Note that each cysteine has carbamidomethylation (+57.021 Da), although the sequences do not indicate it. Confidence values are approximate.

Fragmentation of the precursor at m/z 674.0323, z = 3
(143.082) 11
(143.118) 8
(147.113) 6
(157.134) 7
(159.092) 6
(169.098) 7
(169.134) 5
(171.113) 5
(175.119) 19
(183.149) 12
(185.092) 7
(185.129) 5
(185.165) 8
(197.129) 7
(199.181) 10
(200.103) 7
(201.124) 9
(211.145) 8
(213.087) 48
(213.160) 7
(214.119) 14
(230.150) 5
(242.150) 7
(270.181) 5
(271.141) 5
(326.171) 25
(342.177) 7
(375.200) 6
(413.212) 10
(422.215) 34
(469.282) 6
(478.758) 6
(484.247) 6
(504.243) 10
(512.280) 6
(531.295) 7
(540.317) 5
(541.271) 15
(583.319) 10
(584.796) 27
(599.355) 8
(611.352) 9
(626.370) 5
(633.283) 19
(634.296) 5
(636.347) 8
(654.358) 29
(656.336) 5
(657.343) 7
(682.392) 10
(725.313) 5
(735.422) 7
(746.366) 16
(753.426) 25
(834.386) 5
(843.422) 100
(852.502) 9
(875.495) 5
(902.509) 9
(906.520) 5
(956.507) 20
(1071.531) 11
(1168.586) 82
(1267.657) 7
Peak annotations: 175.119 -> y1, 375.200 -> y3, 504.243 -> y4, 633.283 -> y5, 746.366 -> y6, 843.422 -> y7, 422.215 -> y7++, 956.507 -> y8, 478.758 -> y8++, 1071.531 -> y9, 1168.586 -> y10, 584.796 -> y10++, 1267.657 -> y11, 143.082 -> b2, 214.119 -> b3, 342.177 -> b5, 413.212 -> b6, 484.247 -> b7, 541.271 -> b8, 654.358 -> b9, 753.426 -> b10, 852.502 -> b11, 636.347 -> b9-H2O, 735.422 -> b10-H2O, 143.118 -> internal GL-CO, 169.134 -> internal VP-CO, 171.113 -> internal GL, 183.149 -> internal LP-CO, 185.092 -> internal PD-CO, 185.165 -> internal LV-CO, 197.129 -> internal VP, 200.103 -> internal AAG, 211.145 -> internal LP, 213.087 -> internal PD, 213.160 -> internal LV, 242.150 -> internal AGL, 270.181 -> internal GLV, 271.141 -> internal AAAG, 326.171 -> internal PDL
Candidates:
  AAAAGAAGLVVPDLPLEEAER: 99%
PTMs: none; Theoretical neutral mass: 2019.0637 Da; Precursor mass error: +5.6 ppm; Cleavages seen: 17 of 20; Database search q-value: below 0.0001

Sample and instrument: The sample: organism: Synechococcus; treatment: cyanophage infection. Protease for the digest: trypsin. Note that the data were acquired on Q Exactive with HCD fragmentation.